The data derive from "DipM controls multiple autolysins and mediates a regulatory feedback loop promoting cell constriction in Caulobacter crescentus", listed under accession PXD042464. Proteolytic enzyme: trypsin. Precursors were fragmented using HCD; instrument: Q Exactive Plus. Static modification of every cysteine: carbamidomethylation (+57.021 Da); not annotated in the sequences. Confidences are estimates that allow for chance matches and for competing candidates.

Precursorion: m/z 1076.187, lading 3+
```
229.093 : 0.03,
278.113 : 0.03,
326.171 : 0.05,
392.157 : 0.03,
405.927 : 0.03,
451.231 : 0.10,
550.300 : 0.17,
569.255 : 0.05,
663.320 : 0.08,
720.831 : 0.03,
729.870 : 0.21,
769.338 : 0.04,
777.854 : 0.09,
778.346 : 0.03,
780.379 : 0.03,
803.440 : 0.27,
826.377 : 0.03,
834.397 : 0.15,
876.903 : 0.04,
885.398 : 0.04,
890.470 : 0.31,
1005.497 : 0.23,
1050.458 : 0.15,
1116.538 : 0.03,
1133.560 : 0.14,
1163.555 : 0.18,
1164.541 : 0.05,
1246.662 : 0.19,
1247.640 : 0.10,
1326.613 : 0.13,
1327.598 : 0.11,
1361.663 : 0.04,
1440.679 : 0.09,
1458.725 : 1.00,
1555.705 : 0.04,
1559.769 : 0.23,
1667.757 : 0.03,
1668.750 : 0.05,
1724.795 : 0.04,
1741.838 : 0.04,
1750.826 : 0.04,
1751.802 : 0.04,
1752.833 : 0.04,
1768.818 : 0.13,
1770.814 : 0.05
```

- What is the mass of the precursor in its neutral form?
  From (m/z − 1.00728) × 3 we get 3225.539 Da.

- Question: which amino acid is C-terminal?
  Residue: arginine (R).

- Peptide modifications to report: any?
  No modification to report.

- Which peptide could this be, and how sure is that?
  1) YRANSASANDLYNNLTPDLQDSPGVVFER (confidence 99%)

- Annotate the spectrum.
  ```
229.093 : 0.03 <internal NN>,
278.113 : 0.03 <internal YN>,
326.171 : 0.05 <internal PDL>,
392.157 : 0.03 <internal YNN>,
405.927 : 0.03 <unassigned>,
451.231 : 0.10 <y3>,
550.300 : 0.17 <y4>,
569.255 : 0.05 <internal PDLQD>,
663.320 : 0.08 <b6>,
720.831 : 0.03 <b13^2>,
729.870 : 0.21 <y13^2>,
769.338 : 0.04 <b14-NH3^2>,
777.854 : 0.09 <b14^2>,
778.346 : 0.03 <unassigned>,
780.379 : 0.03 <y14^2>,
803.440 : 0.27 <y7>,
826.377 : 0.03 <unassigned>,
834.397 : 0.15 <b15^2>,
876.903 : 0.04 <unassigned>,
885.398 : 0.04 <unassigned>,
890.470 : 0.31 <y8>,
1005.497 : 0.23 <y9>,
1050.458 : 0.15 <b10>,
1116.538 : 0.03 <y10-NH3>,
1133.560 : 0.14 <y10>,
1163.555 : 0.18 <b11>,
1164.541 : 0.05 <unassigned>,
1246.662 : 0.19 <y11>,
1247.640 : 0.10 <unassigned>,
1326.613 : 0.13 <b12>,
1327.598 : 0.11 <unassigned>,
1361.663 : 0.04 <y12>,
1440.679 : 0.09 <b13>,
1458.725 : 1.00 <y13>,
1555.705 : 0.04 <unassigned>,
1559.769 : 0.23 <y14>,
1667.757 : 0.03 <b15>,
1668.750 : 0.05 <b15 M+1>,
1724.795 : 0.04 <unassigned>,
1741.838 : 0.04 <unassigned>,
1750.826 : 0.04 <b16-H2O>,
1751.802 : 0.04 <b16-NH3>,
1752.833 : 0.04 <unassigned>,
1768.818 : 0.13 <b16>,
1770.814 : 0.05 <unassigned>
```

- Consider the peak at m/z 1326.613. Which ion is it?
  m/z 1326.613 is b12: the first 12 residues (YRANSASANDLY), charge 1+.

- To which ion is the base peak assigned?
  The peak at m/z 1458.725 comes from y13, that is, the last 13 residues (PDLQDSPGVVFER), charge 1+.

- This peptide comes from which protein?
  Soluble lytic murein transglycosylase SdpA (sdpA, A0A0H3C7P1), residues 243 to 271.